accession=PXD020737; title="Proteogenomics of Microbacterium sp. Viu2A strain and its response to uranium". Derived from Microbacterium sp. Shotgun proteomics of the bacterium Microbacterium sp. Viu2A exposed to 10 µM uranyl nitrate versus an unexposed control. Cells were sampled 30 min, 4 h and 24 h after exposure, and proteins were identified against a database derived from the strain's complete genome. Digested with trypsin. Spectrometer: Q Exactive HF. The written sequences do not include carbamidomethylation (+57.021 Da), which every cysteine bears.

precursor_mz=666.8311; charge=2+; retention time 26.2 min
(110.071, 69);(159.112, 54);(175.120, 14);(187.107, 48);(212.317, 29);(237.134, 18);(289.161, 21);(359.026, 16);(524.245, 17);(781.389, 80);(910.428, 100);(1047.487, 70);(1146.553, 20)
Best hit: SVVHETVYENR
Estimated probability: 0.99
Modified residues: none; Theoretical neutral mass: 1331.6470 Da; Precursor mass error: +0.5 ppm; Explained intensity: 92%; Order not shown by the fragments: S1-V2, T6-E9
Annotated peaks:
imm(H): 110.071
a2: 159.112
y1: 175.120
b2: 187.107
int VH: 237.134
y2: 289.161
y8++: 524.245
y6: 781.389
y7: 910.428
y8: 1047.487
y9: 1146.553